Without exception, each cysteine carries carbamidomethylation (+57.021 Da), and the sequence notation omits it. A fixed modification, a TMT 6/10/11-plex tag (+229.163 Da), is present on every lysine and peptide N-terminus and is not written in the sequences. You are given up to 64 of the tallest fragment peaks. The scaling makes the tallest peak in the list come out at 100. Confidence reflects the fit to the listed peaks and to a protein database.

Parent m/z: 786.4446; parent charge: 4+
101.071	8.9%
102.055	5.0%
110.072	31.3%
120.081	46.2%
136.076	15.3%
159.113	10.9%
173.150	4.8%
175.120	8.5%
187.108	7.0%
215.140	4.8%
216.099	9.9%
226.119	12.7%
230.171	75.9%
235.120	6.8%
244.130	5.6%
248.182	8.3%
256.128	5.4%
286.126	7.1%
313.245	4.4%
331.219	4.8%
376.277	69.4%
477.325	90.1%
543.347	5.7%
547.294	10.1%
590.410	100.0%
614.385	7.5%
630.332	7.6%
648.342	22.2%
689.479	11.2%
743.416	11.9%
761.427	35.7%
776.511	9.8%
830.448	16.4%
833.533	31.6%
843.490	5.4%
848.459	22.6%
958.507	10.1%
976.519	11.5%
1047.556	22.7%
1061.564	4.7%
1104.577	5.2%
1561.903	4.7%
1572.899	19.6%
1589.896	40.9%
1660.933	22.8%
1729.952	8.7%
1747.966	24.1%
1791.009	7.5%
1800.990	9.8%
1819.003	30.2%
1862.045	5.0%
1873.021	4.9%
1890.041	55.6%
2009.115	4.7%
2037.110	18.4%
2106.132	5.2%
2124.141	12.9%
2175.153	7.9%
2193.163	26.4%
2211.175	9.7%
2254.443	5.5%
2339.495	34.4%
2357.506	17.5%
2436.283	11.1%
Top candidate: TSETLSQAGQKASAAFSSVGSVITK (almost certain, 99%)
Mods: only the fixed ones | Calculated monoisotopic mass: 3141.7490 Da | Mass error: +0.1 ppm | Cleavages seen: 22 of 24 | Source protein: Tumor protein D52 (TPD52, P55327) | Protein positions: 139-163 | Protein's organism: Homo sapiens | Residues whose order the peaks leave open: S2-E3, Q10-K11
Peak labels: {"101.071": "imm Q", "102.055": "imm E", "120.081": "imm F", "159.113": "internal SV-CO", "187.108": "internal SV", "215.140": "internal TL", "216.099": "internal SQ", "226.119": "internal SVG-H2O", "230.171": "whole tag", "244.130": "internal SVG", "331.219": "b1", "376.277": "y1", "477.325": "y2", "543.347": "internal GQK", "547.294": "b3", "590.410": "y3", "614.385": "internal AGQK", "630.332": "b4-H2O", "648.342": "b4", "689.479": "y4", "743.416": "b5-H2O", "761.427": "b5", "776.511": "y5", "830.448": "b6-H2O", "833.533": "y6", "848.459": "b6", "958.507": "b7-H2O", "976.519": "b7", "1047.556": "b8", "1104.577": "b9", "1561.903": "a11", "1589.896": "b11", "1660.933": "b12", "1729.952": "b13-H2O", "1747.966": "b13", "1791.009": "a14", "1800.990": "b14-H2O", "1819.003": "b14", "1862.045": "a15", "1873.021": "b15-NH3", "1890.041": "b15", "2009.115": "a16", "2037.110": "b16", "2106.132": "b17-H2O", "2124.141": "b17", "2193.163": "b18-H2O", "2211.175": "b18", "2436.283": "b21-H2O"}

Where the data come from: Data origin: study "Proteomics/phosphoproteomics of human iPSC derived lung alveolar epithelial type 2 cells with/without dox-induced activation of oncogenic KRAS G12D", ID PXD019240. This sample is of Homo sapiens origin. Recorded for this sample: strain: iPSC line with NKX2-1 GFP and SFTPC tdTomato reporters; material: iPSC-derived alveolar epithelial type 2 cells; genotype: doxycycline-inducible KRAS G12D in AAVS1; extract: whole proteome; tmt mix: doxycycline vs vehicle. Protease: trypsin. What were the spectra measured on? Q Exactive HF-X. Where isotope peaks gave a fragment's charge, it was converted to its singly charged m/z.